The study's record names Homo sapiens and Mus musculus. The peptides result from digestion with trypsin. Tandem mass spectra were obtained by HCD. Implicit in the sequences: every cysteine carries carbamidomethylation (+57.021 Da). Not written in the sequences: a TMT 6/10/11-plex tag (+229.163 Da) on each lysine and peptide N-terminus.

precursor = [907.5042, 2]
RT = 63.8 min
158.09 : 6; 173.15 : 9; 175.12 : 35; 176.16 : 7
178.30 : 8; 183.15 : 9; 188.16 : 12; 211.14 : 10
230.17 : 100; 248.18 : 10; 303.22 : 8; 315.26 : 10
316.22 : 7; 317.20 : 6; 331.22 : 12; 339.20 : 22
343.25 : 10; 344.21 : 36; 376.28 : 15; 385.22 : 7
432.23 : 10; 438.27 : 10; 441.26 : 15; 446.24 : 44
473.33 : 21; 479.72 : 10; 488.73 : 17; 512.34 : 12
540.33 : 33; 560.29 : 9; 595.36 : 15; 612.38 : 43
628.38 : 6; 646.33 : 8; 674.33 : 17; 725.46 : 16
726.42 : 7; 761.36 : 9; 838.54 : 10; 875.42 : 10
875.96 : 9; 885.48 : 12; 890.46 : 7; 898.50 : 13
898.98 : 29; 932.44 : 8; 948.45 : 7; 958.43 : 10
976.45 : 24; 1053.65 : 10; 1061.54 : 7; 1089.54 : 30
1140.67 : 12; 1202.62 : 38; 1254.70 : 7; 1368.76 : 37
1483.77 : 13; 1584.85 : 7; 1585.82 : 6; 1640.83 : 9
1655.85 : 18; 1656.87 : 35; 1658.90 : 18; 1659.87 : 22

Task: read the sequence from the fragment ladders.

Taking the precursor at m/z 907.5042 with its charge of 2+, we get a neutral mass of 1812.994 Da.

Take water plus a proton (19.018) as the start and read the y series from the C-terminus:
y1 175.12: +156.10 = R
y? 612.38: +437.26 = a stretch that the mass alone does not identify
y? 725.46: +113.08 = L/I
y? 838.54: +113.08 = L/I
y? 1053.65: +215.11 = a gap that may be N + T, or Q + S (this step gives no order)
y? 1140.67: +87.02 = S
y? 1254.70: +114.03 = N
y? 1368.76: +114.06 = N
Difference between MH+ and the last y ion: 445.24 = a gap that may be D + T, or E + S, after taking off the terminal +229.16 (this step gives no order)

b ions: N-terminus first, starting mass one proton (1.007):
b1 331.22: +330.21 = T with the terminal +229.16
b2 446.24: +115.02 = D
b3 560.29: +114.05 = N
b4 674.33: +114.04 = N
b5 761.36: +87.03 = S
b6 875.42: +114.06 = N
b7 976.45: +101.03 = T
b8 1089.54: +113.09 = L/I
b9 1202.62: +113.08 = L/I

Result: TDNNSNTLL[gap 437.26]R, incomplete where a mass is shown. Each L may be isoleucine.

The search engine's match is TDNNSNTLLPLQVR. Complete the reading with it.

PLQV weighs 437.264, for the gap of 437.26.
Total: 1812.990 Da calculated, 1812.994 Da from the precursor.

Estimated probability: 0.99
Fragment matches: 230.17 (intact tag), 446.24 (b2), 612.38 (y5), 1202.62 (b9), 1368.76 (y12), 175.12 (y1), 1089.54 (b8), 898.98 (precursor-NH3 2+), 976.45 (b7), 339.20 (int PLQ), 674.33 (b4), 725.46 (y6), 595.36 (y5-NH3), 1483.77 (y13), 898.50 (precursor-H2O 2+), 1140.67 (y10), 331.22 (b1), 1053.65 (y9), 838.54 (y7), 958.43 (b7-H2O), 875.42 (b6), 211.14 (int LP), 438.27 (int PLQV), 560.29 (b3), 761.36 (b5), 183.15 (int LP-CO), 303.22 (a1), 646.33 (a4), 948.45 (a7), 385.22 (y3-NH3), 1254.70 (y11), 1061.54 (a8), 158.09 (y1-NH3)